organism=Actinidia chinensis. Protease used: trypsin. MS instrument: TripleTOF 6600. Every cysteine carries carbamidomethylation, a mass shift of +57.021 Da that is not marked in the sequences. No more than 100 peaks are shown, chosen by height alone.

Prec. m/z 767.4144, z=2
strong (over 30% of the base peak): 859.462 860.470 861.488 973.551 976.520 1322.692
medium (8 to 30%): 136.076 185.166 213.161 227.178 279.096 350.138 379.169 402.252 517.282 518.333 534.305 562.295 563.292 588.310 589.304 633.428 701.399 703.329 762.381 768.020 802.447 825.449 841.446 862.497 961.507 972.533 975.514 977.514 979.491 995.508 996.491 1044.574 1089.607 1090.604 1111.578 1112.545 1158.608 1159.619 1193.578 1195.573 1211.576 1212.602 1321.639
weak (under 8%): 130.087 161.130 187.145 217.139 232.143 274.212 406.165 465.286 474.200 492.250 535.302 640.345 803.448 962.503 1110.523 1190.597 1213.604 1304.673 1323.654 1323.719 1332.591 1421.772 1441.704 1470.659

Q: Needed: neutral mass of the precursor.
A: The value is 1532.814 Da, the product of (m/z − 1.00728) and 2.

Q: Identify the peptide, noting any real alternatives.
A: {"IVYDAIGTLADAVGR": "99%"}

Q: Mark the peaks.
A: [(136.076, "immonium Y"), (185.166, "a2"), (213.161, "b2"), (232.143, "y2"), (350.138, "internal-YDA"), (402.252, "y4"), (517.282, "y5"), (562.295, "b5"), (588.310, "y6"), (701.399, "y7"), (802.447, "y8"), (803.448, "y8 isotope"), (841.446, "y9-H2O"), (859.462, "y9"), (860.470, "y9 isotope"), (972.533, "y10"), (1158.608, "y12"), (1304.673, "y13-NH3")]

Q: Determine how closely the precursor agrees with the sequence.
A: Using the theoretical m/z of 767.4172, one obtains an error of -3.7 ppm.